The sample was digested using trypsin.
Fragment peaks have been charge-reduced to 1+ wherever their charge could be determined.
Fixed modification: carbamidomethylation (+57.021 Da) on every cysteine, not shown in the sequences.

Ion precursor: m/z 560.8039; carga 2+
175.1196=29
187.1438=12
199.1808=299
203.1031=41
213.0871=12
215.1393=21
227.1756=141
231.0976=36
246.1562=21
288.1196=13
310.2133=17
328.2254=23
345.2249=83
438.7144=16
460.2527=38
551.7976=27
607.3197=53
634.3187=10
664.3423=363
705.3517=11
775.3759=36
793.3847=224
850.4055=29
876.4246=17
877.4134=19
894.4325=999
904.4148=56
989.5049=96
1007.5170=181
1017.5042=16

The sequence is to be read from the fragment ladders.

For the precursor at m/z 560.8039 in charge state 2+, the neutral mass is 1119.593 Da.

y series, read from the C-terminus, beginning at water plus a proton (19.018):
y1 175.1196: +156.1018 = R
y2 246.1562: +71.0366 = A
y3 345.2249: +99.0687 = V
y4 460.2527: +115.0278 = D
y5 607.3197: +147.0670 = F
y6 664.3423: +57.0226 = G
y7 793.3847: +129.0424 = E
y8 894.4325: +101.0478 = T
y9 1007.5170: +113.0845 = L/I
Difference between MH+ and the last y ion: 113.08 = L/I

b series from the N-terminal end, starting value H+ (1.007):
b2 227.1756: +226.1683 = tentatively L/I + L/I
b3 328.2254: +101.0498 = T

Answer: the peptide is ILTEGFDVAR, with calculated mass 1119.592 Da. The mass differences alone cannot distinguish L from I.

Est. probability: 99%
Peak labels: y1 at 175.1196, int(LT-CO) at 187.1438, a2 at 199.1808, int(TE-CO) at 203.1031, int(TE-H2O) at 213.0871, int(LT) at 215.1393, b2 at 227.1756, int(TE) at 231.0976, y2 at 246.1562, int(TEG) at 288.1196, b3-H2O at 310.2133, b3 at 328.2254, y3 at 345.2249, y8-H2O++ at 438.7144, y4 at 460.2527, precursor-H2O++ at 551.7976, y5 at 607.3197, y6 at 664.3423, y7-H2O at 775.3759, y7 at 793.3847, y8-H2O at 876.4246, y8-NH3 at 877.4134, y8 at 894.4325, y9-H2O at 989.5049, y9 at 1007.5170